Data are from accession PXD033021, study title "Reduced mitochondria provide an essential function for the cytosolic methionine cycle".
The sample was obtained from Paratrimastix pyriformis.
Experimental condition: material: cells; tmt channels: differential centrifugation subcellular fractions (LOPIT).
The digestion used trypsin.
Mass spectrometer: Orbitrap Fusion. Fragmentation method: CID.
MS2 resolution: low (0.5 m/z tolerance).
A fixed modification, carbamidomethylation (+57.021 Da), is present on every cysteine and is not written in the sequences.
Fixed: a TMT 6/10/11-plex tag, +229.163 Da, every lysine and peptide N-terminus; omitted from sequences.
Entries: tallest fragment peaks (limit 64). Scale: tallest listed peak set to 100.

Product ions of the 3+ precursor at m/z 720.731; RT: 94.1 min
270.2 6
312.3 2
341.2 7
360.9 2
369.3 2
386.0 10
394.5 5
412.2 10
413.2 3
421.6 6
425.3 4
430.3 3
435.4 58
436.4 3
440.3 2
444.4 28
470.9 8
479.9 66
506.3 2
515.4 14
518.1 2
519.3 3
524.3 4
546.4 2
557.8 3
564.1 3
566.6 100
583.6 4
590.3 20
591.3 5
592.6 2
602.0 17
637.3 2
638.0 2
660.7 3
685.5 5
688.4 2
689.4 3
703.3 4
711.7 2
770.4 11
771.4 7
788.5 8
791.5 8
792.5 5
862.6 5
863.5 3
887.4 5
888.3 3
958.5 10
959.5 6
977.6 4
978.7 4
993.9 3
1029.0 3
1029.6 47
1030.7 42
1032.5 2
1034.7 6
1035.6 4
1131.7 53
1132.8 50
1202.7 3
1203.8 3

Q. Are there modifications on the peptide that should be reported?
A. No.

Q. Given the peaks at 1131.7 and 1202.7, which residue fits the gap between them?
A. The spacing of 71.0 matches alanine (A), whose residue mass is 71.0.

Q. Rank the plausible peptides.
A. MSAAPTVAAPGDAAPVVLHR, 99%

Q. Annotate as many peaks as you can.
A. {"y3": 425.3, "b2-H2O": 430.3, "b7 2+": 444.4, "b8 2+": 479.9, "b9 2+": 515.4, "b3": 519.3, "y11 2+": 566.6, "b4": 590.3, "b4 13C": 591.3, "y12 2+": 602.0, "y13 2+": 637.3, "b13 2+": 685.5, "b6-H2O": 770.4, "b6-H2O 13C": 771.4, "b6": 788.5, "y7": 791.5, "y7 13C": 792.5, "y8": 862.6, "y8 13C": 863.5, "b8": 958.5, "y9": 977.6, "b9": 1029.6, "y10": 1034.7, "y10 13C": 1035.6, "y11": 1131.7, "y12": 1202.7}

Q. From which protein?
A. rRNA-processing protein PIN domain protein (PAPYR_10415, A0ABQ8UBQ0), residues 201 to 220.

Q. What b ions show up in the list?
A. b3, b4, b6, b7, b8, b9 and b13.

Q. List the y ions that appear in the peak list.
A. y3, y7, y8, y9, y10, y11, y12 and y13.